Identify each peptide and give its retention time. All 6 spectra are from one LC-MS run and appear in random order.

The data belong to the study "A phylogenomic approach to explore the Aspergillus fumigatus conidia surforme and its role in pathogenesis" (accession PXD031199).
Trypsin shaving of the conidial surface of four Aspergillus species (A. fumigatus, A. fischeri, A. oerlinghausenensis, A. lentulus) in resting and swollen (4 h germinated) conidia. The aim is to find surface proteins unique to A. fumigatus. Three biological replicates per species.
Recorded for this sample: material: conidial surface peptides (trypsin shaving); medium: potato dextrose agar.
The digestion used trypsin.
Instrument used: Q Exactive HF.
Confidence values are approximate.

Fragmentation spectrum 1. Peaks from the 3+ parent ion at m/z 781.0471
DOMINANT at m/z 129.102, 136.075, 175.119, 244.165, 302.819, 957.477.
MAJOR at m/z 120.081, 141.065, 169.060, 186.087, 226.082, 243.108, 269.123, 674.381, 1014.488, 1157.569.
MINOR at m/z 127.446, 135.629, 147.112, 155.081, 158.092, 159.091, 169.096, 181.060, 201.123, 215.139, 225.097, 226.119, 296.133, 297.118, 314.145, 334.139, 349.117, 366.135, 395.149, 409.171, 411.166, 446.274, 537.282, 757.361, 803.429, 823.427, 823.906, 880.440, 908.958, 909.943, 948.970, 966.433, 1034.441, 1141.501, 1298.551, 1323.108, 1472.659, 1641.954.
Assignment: ANQNPGNFANRPQEEVESIAR (99%)
Ions assigned: 175.12 y1; 446.27 y4; 674.38 y6; 803.43 y7; 1157.57 y10; 823.43 y14^2+; 880.44 y15^2+; 908.96 y16^2+; 957.48 y17^2+; 1014.49 y18^2+; 186.09 b2; 314.15 b3; 948.97 y17-NH3^2+; 169.06 b2-NH3; 296.13 b3-H2O; 297.12 b3-NH3; 411.17 b4-NH3; 158.09 a2; 155.08 internal-PG; 201.12 internal-SI; 226.12 internal-PQ; 243.11 internal-NQ; 269.12 internal-NPG; 120.08 F immonium
Retention time: 42.5 min

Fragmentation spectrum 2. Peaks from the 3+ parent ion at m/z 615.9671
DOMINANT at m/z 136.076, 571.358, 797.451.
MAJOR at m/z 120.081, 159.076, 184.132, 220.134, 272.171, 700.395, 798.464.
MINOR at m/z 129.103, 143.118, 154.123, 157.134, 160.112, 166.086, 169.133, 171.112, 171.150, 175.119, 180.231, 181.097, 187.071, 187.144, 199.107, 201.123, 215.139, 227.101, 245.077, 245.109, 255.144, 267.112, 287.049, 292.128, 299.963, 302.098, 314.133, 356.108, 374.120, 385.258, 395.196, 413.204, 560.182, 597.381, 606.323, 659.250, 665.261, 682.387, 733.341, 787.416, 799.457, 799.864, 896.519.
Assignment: DADEEVYQVPESVLPR (99%)
Ions assigned: 175.12 y1; 272.17 y2; 385.26 y3; 571.36 y5; 700.40 y6; 797.45 y7; 896.52 y8; 187.07 b2; 302.10 b3; 560.18 b5; 659.25 b6; 255.14 y2-NH3; 682.39 y6-H2O; 159.08 a2; 199.11 internal-PE-CO; 227.10 internal-PE; 245.08 internal-DE; 292.13 internal-YQ; 314.13 internal-PES; 356.11 internal-DEE-H2O; 374.12 internal-DEE; 413.20 internal-VPES; 136.08 Y immonium
Retention time: 52.6 min

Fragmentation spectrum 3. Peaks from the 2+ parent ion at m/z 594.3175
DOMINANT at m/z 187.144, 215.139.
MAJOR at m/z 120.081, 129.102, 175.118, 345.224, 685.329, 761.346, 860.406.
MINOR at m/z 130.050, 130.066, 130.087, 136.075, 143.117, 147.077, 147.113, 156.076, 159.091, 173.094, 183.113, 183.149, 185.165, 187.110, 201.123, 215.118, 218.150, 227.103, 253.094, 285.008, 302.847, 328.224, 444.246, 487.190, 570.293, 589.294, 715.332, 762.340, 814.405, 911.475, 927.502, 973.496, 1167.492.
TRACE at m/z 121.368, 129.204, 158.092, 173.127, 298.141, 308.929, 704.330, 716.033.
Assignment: TLIVGS(fo)EDLGR (90%)
Ions assigned: 175.12 y1; 345.22 y3; 589.29 y5; 704.33 y6; 761.35 y7; 860.41 y8; 973.50 y9; 215.14 b2; 328.22 b3; 158.09 y1-NH3; 215.12 y2-NH3; 187.14 a2
Retention time: 47.3 min

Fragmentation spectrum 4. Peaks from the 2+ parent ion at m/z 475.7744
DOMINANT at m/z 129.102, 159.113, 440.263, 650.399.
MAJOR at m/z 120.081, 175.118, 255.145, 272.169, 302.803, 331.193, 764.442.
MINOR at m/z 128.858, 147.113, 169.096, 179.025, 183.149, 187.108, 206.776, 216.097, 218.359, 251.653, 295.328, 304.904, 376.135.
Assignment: SVNPLPAPR (99%)
Ions assigned: 175.12 y1; 272.17 y2; 440.26 y4; 650.40 y6; 764.44 y7; 187.11 b2; 255.15 y2-NH3; 169.10 b2-H2O; 159.11 a2
Retention time: 35.7 min

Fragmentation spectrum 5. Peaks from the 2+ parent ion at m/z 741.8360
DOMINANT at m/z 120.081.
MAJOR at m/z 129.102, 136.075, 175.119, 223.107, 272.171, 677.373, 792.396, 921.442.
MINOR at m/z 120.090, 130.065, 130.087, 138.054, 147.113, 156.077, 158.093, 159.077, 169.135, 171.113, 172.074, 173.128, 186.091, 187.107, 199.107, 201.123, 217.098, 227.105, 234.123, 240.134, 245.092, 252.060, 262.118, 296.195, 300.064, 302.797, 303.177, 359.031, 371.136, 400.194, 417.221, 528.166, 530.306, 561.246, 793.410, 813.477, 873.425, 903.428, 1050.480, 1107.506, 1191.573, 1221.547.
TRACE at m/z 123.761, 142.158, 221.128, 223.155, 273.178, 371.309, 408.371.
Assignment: FNNGEEDFLNGAR (99%)
Ions assigned: 175.12 y1; 303.18 y3; 417.22 y4; 530.31 y5; 677.37 y6; 792.40 y7; 921.44 y8; 1050.48 y9; 1107.51 y10; 1221.55 y11; 262.12 b2; 158.09 y1-NH3; 400.19 y4-NH3; 903.43 y8-H2O; 245.09 b2-NH3; 234.12 a2; 120.08 F immonium
Retention time: 45.1 min

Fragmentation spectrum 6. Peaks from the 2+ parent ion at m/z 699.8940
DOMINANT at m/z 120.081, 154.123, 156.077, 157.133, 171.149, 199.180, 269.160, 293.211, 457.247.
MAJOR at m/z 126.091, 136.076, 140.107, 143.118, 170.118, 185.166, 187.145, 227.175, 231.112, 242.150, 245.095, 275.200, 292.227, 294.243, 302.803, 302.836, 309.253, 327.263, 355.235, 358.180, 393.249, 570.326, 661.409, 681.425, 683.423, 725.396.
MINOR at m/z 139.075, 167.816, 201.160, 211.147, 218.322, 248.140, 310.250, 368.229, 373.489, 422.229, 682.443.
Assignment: ILQFATPM(ox)LVIH (99%)
Ions assigned: 156.08 y1; 269.16 y2; 368.23 y3; 725.40 y6; 227.18 b2; 355.24 b3; 199.18 a2; 358.18 internal-PM(ox)L; 457.25 internal-PM(ox)LV; 120.08 F immonium
Retention time: 57.6 min